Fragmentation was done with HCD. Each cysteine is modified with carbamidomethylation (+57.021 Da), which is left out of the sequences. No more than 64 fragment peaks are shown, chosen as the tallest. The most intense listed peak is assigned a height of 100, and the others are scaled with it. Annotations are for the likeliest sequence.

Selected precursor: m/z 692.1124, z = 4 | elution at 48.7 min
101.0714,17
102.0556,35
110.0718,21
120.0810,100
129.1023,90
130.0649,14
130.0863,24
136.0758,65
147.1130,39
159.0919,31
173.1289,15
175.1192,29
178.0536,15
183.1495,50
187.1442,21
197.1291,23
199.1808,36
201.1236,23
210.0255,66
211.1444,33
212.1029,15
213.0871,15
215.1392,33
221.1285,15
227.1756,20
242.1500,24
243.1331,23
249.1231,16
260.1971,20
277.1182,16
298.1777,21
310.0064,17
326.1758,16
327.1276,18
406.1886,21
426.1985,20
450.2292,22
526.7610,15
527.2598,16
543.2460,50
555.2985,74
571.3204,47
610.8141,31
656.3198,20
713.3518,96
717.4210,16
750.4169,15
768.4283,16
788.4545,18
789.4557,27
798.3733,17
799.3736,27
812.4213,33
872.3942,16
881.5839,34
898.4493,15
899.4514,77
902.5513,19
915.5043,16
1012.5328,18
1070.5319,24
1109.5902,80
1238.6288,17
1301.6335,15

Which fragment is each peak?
{"175.1192": "y1", "406.1886": "y3", "543.2460": "y4", "713.3518": "y6", "812.4213": "y7", "899.4514": "y8", "450.2292": "y8++", "1012.5328": "y9", "1109.5902": "y10", "555.2985": "y10++", "1238.6288": "y11", "768.4283": "b7", "1301.6335": "b12", "610.8141": "y11-H2O++", "750.4169": "b7-H2O", "242.1500": "int GAL", "298.1777": "int PLS", "327.1276": "int PDN", "426.1985": "int PDNV", "102.0556": "imm. E", "110.0718": "imm. H", "120.0810": "imm. F"}

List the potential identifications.
KLPDNVTFEEGALIEPLSVGIHACR
Est. probability: 99%
Other possibilities: nothing close